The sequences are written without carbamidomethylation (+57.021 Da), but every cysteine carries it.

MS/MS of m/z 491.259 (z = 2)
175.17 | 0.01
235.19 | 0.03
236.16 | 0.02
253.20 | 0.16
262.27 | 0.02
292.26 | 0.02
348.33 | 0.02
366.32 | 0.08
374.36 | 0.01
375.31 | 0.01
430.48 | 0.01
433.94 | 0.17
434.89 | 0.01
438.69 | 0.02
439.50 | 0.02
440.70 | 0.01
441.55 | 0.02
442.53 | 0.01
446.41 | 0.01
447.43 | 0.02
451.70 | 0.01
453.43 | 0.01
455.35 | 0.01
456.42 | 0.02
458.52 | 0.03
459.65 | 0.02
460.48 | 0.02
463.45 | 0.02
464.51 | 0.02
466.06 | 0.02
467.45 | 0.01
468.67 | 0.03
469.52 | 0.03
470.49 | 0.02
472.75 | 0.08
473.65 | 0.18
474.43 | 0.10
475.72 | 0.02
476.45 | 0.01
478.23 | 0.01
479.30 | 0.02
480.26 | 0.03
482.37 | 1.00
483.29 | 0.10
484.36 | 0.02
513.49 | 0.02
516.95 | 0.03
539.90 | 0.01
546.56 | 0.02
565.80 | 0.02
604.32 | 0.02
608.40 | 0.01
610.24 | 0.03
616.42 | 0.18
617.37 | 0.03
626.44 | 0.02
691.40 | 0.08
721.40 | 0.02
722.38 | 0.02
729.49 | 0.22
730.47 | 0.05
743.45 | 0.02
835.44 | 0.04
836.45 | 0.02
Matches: {"DHINQNLK": 0.99}
Calculated monoisotopic mass: 980.5039 Da | Share of listed intensity explained: 59% | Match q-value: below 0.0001 | Order not shown by the fragments: Q5-L7
Identified fragments:
- y_5, 616.42
- y_6, 729.49
- y_7²⁺, 433.94
- b_2, 253.20
- b_3, 366.32
- b_4, 480.26
- b_7, 835.44
- b_2-H2O, 235.19
- parent-H2O²⁺, 482.37
- y_5+i, 617.37
- y_6+i, 730.47
- b_7+i, 836.45

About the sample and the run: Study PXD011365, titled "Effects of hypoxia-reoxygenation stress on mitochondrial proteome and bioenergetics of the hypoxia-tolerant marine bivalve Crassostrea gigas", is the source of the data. Sample: Magallana gigas. Recorded for this sample: material: gill mitochondria; extract: phosphoprotein-enriched mitochondrial proteins. The peptides result from digestion with trypsin. Fragment tolerance: 0.5 m/z.